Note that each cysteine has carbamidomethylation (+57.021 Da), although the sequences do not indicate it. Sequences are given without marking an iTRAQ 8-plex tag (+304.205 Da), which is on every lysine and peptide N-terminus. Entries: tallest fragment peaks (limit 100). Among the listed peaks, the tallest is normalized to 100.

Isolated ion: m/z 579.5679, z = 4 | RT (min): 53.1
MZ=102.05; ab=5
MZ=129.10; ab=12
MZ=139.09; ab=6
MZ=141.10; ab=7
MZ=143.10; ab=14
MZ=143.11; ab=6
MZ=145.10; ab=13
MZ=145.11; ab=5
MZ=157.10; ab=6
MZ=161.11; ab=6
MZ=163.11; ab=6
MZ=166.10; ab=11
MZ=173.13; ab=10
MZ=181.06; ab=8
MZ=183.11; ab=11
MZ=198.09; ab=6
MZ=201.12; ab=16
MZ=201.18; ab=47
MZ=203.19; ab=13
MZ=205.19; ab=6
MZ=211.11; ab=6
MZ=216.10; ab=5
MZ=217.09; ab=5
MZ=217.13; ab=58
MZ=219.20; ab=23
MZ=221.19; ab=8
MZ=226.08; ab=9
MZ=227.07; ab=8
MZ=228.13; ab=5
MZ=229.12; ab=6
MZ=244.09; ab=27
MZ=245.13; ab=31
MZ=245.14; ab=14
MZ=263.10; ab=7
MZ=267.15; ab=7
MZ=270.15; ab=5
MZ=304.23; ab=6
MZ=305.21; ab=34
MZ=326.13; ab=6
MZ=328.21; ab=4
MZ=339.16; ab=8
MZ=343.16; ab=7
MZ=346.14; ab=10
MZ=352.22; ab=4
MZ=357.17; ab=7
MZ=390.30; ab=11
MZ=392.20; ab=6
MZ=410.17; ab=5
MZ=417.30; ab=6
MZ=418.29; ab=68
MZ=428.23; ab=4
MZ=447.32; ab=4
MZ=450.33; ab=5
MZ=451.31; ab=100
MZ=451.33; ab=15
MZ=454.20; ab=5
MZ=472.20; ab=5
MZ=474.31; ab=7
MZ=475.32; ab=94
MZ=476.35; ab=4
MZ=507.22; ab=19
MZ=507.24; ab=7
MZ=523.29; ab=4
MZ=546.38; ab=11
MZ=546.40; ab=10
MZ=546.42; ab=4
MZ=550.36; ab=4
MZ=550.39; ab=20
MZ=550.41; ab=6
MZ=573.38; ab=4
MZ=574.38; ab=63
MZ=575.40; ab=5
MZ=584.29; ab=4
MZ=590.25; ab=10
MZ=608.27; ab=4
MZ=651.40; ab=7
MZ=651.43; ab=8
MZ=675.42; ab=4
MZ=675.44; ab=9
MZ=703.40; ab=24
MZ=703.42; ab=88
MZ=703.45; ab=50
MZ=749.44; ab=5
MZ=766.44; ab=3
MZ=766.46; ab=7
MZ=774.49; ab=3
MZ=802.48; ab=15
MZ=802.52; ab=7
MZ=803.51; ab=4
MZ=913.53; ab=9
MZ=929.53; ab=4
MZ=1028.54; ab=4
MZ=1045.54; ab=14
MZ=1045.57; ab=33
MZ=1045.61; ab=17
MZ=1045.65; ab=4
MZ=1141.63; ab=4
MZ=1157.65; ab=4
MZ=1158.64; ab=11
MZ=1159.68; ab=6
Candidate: LGVEVQDLPFFDTVK (0.99)
PTMs: only the fixed ones | Monoisotopic mass: 2314.3034 Da | Cleavages seen: 12 of 14 | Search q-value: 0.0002 | From protein: Glycine cleavage system P protein (Ahy_B06g085827, A0A444YVR3) | Species: Arachis hypogaea | Residues the ladder does not order: Q6-D7, P9-F10
Explained peaks: 451.31 [y(1)], 550.39 [y(2)], 651.43 [y(3)], 766.46 [y(4)], 913.53 [y(5)], 1157.65 [y(7)], 418.29 [b(1)], 475.32 [b(2)], 574.38 [b(3)], 703.42 [b(4)], 802.48 [b(5)], 1045.57 [b(7)], 1158.64 [b(8)], 749.44 [y(4)-17], 1028.54 [b(7)-17], 1141.63 [b(8)-17], 390.30 [a(1)], 447.32 [a(2)], 546.40 [a(3)], 343.16 [internal VQD], 357.17 [internal EVQ], 392.20 [internal PFF], 472.20 [internal EVQD], 102.05 [E immonium], 305.21 [intact tag]

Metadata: The biological source of the sample is Arachis hypogaea. Conditions of this sample: run type: fraction series; material: shell; extract: high-pH reversed-phase peptide fraction; itraq channels: mixed treatment conditions. Enzymatic digestion was performed using trypsin. Acquired on TripleTOF 5600.